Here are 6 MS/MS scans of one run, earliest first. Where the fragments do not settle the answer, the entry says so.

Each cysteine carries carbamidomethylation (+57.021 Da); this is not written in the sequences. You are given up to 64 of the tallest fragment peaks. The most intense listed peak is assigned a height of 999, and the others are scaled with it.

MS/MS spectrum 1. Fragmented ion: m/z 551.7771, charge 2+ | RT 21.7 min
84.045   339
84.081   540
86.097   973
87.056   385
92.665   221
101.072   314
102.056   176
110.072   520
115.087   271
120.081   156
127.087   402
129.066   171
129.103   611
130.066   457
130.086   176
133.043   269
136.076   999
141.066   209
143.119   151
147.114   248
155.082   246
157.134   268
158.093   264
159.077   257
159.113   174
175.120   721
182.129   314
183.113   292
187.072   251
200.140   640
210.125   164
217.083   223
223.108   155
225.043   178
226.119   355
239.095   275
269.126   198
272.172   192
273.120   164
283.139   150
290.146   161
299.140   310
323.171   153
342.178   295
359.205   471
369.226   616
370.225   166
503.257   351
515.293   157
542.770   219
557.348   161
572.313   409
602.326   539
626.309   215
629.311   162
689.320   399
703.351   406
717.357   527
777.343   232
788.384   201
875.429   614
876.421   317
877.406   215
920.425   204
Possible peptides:
1. QVSVADAEQR (secure, 99%)
Chemical formula: C44H75N15O18 | Source protein: Keratin, type II cytoskeletal 4 (KRT4, P19013) | Neutral mass: 1101.540 Da | Cleavage: one end was not made by the enzyme
Ion assignments:
84.045   339 immonium E-H2O
84.081   540 ?
86.097   973 ?
87.056   385 ?
92.665   221 ?
101.072   314 a1
102.056   176 immonium E
110.072   520 ?
115.087   271 ?
120.081   156 ?
127.087   402 ?
129.066   171 ?
129.103   611 ?
130.066   457 ?
130.086   176 ?
133.043   269 ?
136.076   999 ?
141.066   209 ?
143.119   151 ?
147.114   248 ?
155.082   246 ?
157.134   268 ?
158.093   264 y1-NH3
159.077   257 ?
159.113   174 ?
175.120   721 y1
182.129   314 ?
183.113   292 ?
187.072   251 ?
200.140   640 a2
210.125   164 b2-H2O
217.083   223 ?
223.108   155 ?
225.043   178 ?
226.119   355 ?
239.095   275 ?
269.126   198 ?
272.172   192 ?
273.120   164 ?
283.139   150 ?
290.146   161 ?
299.140   310 ?
323.171   153 ?
342.178   295 ?
359.205   471 ?
369.226   616 ?
370.225   166 ?
503.257   351 y4
515.293   157 ?
542.770   219 precursor-H2O²⁺
557.348   161 ?
572.313   409 ?
602.326   539 ?
626.309   215 ?
629.311   162 ?
689.320   399 y6
703.351   406 ?
717.357   527 ?
777.343   232 ?
788.384   201 y7
875.429   614 y8
876.421   317 ?
877.406   215 ?
920.425   204 ?

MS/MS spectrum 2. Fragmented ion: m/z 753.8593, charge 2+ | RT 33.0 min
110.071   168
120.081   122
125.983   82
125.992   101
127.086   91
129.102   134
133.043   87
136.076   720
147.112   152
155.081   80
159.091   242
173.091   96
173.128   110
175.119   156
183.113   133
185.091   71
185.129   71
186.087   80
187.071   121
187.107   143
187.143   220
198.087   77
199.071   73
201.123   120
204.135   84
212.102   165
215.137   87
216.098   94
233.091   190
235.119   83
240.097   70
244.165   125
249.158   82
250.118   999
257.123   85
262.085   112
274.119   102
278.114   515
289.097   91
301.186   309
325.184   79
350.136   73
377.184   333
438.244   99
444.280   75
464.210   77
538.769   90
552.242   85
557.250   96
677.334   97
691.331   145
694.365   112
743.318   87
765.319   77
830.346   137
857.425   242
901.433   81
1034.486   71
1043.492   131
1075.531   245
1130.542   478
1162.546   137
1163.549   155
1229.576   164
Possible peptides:
1. NYVSWYQQHPGK (secure, 99%)
Chemical formula: C70H95N19O19 | Neutral mass: 1505.704 Da | Cleavage: one end was not made by the enzyme
Ion assignments:
110.071   168 immonium H
120.081   122 ?
125.983   82 ?
125.992   101 ?
127.086   91 PG-CO internal
129.102   134 y1-H2O
133.043   87 ?
136.076   720 immonium Y
147.112   152 y1
155.081   80 PG internal
159.091   242 immonium W
173.091   96 ?
173.128   110 ?
175.119   156 ?
183.113   133 ?
185.091   71 ?
185.129   71 ?
186.087   80 ?
187.071   121 ?
187.107   143 y2-NH3
187.143   220 ?
198.087   77 ?
199.071   73 ?
201.123   120 ?
204.135   84 y2
212.102   165 ?
215.137   87 ?
216.098   94 ?
233.091   190 ?
235.119   83 HP internal
240.097   70 ?
244.165   125 ?
249.158   82 ?
250.118   999 a2
257.123   85 QQ internal
262.085   112 ?
274.119   102 SW internal
278.114   515 b2
289.097   91 ?
301.186   309 y3
325.184   79 ?
350.136   73 ?
377.184   333 b3
438.244   99 y4
444.280   75 ?
464.210   77 b4
538.769   90 ?
552.242   85 ?
557.250   96 y9-NH3²⁺
677.334   97 y6-NH3
691.331   145 ?
694.365   112 y6
743.318   87 ?
765.319   77 ?
830.346   137 ?
857.425   242 y7
901.433   81 ?
1034.486   71 ?
1043.492   131 y8
1075.531   245 ?
1130.542   478 y9
1162.546   137 ?
1163.549   155 ?
1229.576   164 ?

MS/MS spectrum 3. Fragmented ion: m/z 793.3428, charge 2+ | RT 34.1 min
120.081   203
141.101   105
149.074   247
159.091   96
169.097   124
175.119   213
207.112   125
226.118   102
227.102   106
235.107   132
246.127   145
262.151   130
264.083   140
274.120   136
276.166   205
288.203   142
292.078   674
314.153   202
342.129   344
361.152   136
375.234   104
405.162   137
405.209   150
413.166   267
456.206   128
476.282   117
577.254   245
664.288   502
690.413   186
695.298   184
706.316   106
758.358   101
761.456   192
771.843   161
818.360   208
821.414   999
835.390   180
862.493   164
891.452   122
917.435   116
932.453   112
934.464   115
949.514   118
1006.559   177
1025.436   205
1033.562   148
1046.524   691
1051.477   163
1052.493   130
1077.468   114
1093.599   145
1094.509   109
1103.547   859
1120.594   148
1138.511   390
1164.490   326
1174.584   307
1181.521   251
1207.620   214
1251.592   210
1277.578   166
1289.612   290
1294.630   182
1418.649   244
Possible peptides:
1. MCLSCVK[Carbamyl]SGDETR (probable, 90%)
Chemical formula: C60H104N20O24S3 | Source protein: Interleukin-1 receptor antagonist protein (IL1RN, P18510) | Neutral mass: 1584.671 Da
Ion assignments:
120.081   203 ?
141.101   105 ?
149.074   247 ?
159.091   96 ?
169.097   124 ?
175.119   213 y1
207.112   125 ?
226.118   102 ?
227.102   106 ?
235.107   132 ?
246.127   145 ?
262.151   130 ?
264.083   140 a2
274.120   136 ?
276.166   205 y2
288.203   142 ?
292.078   674 b2
314.153   202 ?
342.129   344 ?
361.152   136 CLS internal
375.234   104 ?
405.162   137 b3
405.209   150 y3
413.166   267 ?
456.206   128 ?
476.282   117 ?
577.254   245 y5
664.288   502 y6
690.413   186 ?
695.298   184 ?
706.316   106 ?
758.358   101 ?
761.456   192 ?
771.843   161 ?
818.360   208 y7-NH3
821.414   999 ?
835.390   180 y7
862.493   164 ?
891.452   122 ?
917.435   116 y8-NH3
932.453   112 ?
934.464   115 y8
949.514   118 ?
1006.559   177 ?
1025.436   205 ?
1033.562   148 ?
1046.524   691 ?
1051.477   163 ?
1052.493   130 ?
1077.468   114 y9-NH3
1093.599   145 ?
1094.509   109 ?
1103.547   859 ?
1120.594   148 ?
1138.511   390 ?
1164.490   326 y10-NH3
1174.584   307 ?
1181.521   251 y10
1207.620   214 ?
1251.592   210 ?
1277.578   166 y11-NH3
1289.612   290 ?
1294.630   182 ?
1418.649   244 ?

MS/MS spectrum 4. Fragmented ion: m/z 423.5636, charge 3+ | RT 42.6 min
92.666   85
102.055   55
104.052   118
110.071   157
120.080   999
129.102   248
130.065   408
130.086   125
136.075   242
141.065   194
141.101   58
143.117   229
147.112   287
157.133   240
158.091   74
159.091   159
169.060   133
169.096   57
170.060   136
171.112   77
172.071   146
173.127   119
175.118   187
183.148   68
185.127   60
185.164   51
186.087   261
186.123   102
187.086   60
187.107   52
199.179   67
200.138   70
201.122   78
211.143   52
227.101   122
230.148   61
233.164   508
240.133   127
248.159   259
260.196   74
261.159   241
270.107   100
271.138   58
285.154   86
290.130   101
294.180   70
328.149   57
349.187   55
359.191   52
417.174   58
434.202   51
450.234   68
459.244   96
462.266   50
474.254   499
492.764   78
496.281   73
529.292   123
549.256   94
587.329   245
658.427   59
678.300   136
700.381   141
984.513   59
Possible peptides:
1. ANVGNLLHTAMK (secure, 99%)
Chemical formula: C54H93N17O16S | Source protein: Alpha-2-macroglobulin-like protein 1 (A2ML1, A8K2U0) | Neutral mass: 1267.669 Da | Cleavage: one end was not made by the enzyme
Ion assignments:
92.666   85 ?
102.055   55 ?
104.052   118 immonium M
110.071   157 immonium H
120.080   999 ?
129.102   248 y1-H2O
130.065   408 ?
130.086   125 y1-NH3
136.075   242 ?
141.065   194 ?
141.101   58 ?
143.117   229 ?
147.112   287 y1
157.133   240 ?
158.091   74 a2
159.091   159 ?
169.060   133 b2-NH3
169.096   57 ?
170.060   136 ?
171.112   77 ?
172.071   146 ?
173.127   119 ?
175.118   187 ?
183.148   68 ?
185.127   60 ?
185.164   51 ?
186.087   261 b2
186.123   102 ?
187.086   60 ?
187.107   52 ?
199.179   67 ?
200.138   70 ?
201.122   78 ?
211.143   52 ?
227.101   122 ?
230.148   61 ?
233.164   508 ?
240.133   127 ?
248.159   259 ?
260.196   74 ?
261.159   241 ?
270.107   100 ?
271.138   58 ?
285.154   86 b3
290.130   101 ?
294.180   70 ?
328.149   57 ?
349.187   55 y3
359.191   52 ?
417.174   58 ?
434.202   51 ?
450.234   68 y4
459.244   96 ?
462.266   50 ?
474.254   499 ?
492.764   78 y9²⁺
496.281   73 ?
529.292   123 ?
549.256   94 ?
587.329   245 ?
658.427   59 ?
678.300   136 ?
700.381   141 y6
984.513   59 y9

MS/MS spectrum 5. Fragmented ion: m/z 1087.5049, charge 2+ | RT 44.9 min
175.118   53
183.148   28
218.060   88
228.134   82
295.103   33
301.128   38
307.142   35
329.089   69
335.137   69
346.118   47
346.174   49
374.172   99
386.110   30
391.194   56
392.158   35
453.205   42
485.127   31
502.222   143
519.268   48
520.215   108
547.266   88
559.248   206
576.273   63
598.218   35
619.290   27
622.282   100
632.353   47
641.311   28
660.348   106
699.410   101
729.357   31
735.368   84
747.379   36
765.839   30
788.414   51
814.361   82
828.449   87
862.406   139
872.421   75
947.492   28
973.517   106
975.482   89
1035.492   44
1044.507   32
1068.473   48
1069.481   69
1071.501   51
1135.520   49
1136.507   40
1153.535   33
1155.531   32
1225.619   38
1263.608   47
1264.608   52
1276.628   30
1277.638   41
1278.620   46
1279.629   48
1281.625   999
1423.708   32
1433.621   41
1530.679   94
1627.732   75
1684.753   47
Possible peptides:
1. LYCNVDSN[Deamidated]KQYQLADWR (outside chance, 20%)
2. LYCN[Deamidated]VDSNKQYQLADWR (outside chance, 20%)
3. LYCNVDSNKQ[Deamidated]YQLADWR (outside chance, 10%)
4. LYETFNREMSREAGNNSR (outside chance, 5%)
5. anything else (uncertain, 45%)
Neutral mass: 2172.995 Da
Ion assignments (first sequence):
175.118   53 y1
183.148   28 ?
218.060   88 ?
228.134   82 ?
295.103   33 ?
301.128   38 ?
307.142   35 ?
329.089   69 ?
335.137   69 ?
346.118   47 ?
346.174   49 ?
374.172   99 ?
386.110   30 ?
391.194   56 ?
392.158   35 ?
453.205   42 ?
485.127   31 ?
502.222   143 ?
519.268   48 ?
520.215   108 ?
547.266   88 y4
559.248   206 ?
576.273   63 ?
598.218   35 ?
619.290   27 ?
622.282   100 ?
632.353   47 ?
641.311   28 ?
660.348   106 y5
699.410   101 ?
729.357   31 ?
735.368   84 ?
747.379   36 ?
765.839   30 ?
788.414   51 y6
814.361   82 b13²⁺
828.449   87 ?
862.406   139 ?
872.421   75 ?
947.492   28 ?
973.517   106 ?
975.482   89 ?
1035.492   44 ?
1044.507   32 ?
1068.473   48 ?
1069.481   69 ?
1071.501   51 ?
1135.520   49 ?
1136.507   40 ?
1153.535   33 ?
1155.531   32 ?
1225.619   38 ?
1263.608   47 ?
1264.608   52 ?
1276.628   30 ?
1277.638   41 ?
1278.620   46 ?
1279.629   48 ?
1281.625   999 ?
1423.708   32 ?
1433.621   41 ?
1530.679   94 ?
1627.732   75 b13
1684.753   47 ?

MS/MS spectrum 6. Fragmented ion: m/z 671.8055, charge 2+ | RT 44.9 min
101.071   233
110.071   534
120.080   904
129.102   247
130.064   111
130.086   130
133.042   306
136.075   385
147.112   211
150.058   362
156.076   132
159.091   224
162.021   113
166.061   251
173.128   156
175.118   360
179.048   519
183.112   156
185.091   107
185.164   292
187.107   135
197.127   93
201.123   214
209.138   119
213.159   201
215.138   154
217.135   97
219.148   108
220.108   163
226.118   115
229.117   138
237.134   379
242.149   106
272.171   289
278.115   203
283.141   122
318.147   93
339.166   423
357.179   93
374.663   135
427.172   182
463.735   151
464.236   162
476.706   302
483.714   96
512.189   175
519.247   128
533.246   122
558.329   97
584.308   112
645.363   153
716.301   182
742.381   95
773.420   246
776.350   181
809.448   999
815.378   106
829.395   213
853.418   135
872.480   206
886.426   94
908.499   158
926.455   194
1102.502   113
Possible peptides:
1. VHCDVHFGLVC (secure, 99%)
Chemical formula: C58H87N17O16S2 | Source protein: Mucin-5B (MUC5B, Q9HC84) | Neutral mass: 1341.596 Da | Cleavage: one end was not made by the enzyme
Ion assignments:
101.071   233 ?
110.071   534 immonium H
120.080   904 immonium F
129.102   247 ?
130.064   111 ?
130.086   130 ?
133.042   306 immonium C(cam)
136.075   385 ?
147.112   211 ?
150.058   362 ?
156.076   132 ?
159.091   224 ?
162.021   113 ?
166.061   251 ?
173.128   156 ?
175.118   360 ?
179.048   519 y1
183.112   156 ?
185.091   107 ?
185.164   292 ?
187.107   135 ?
197.127   93 ?
201.123   214 ?
209.138   119 a2
213.159   201 ?
215.138   154 ?
217.135   97 ?
219.148   108 ?
220.108   163 ?
226.118   115 ?
229.117   138 ?
237.134   379 b2
242.149   106 ?
272.171   289 ?
278.115   203 y2
283.141   122 ?
318.147   93 ?
339.166   423 ?
357.179   93 ?
374.663   135 b6²⁺
427.172   182 ?
463.735   151 ?
464.236   162 ?
476.706   302 b8²⁺
483.714   96 ?
512.189   175 b4
519.247   128 ?
533.246   122 b9²⁺
558.329   97 ?
584.308   112 ?
645.363   153 ?
716.301   182 ?
742.381   95 ?
773.420   246 ?
776.350   181 ?
809.448   999 ?
815.378   106 ?
829.395   213 ?
853.418   135 ?
872.480   206 ?
886.426   94 ?
908.499   158 ?
926.455   194 ?
1102.502   113 ?

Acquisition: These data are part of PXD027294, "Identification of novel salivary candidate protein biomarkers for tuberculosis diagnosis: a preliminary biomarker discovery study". Sample species: Homo sapiens. Experimental condition: material: saliva. Enzyme: trypsin. Mass spectrometer Q Exactive, fragmentation HCD.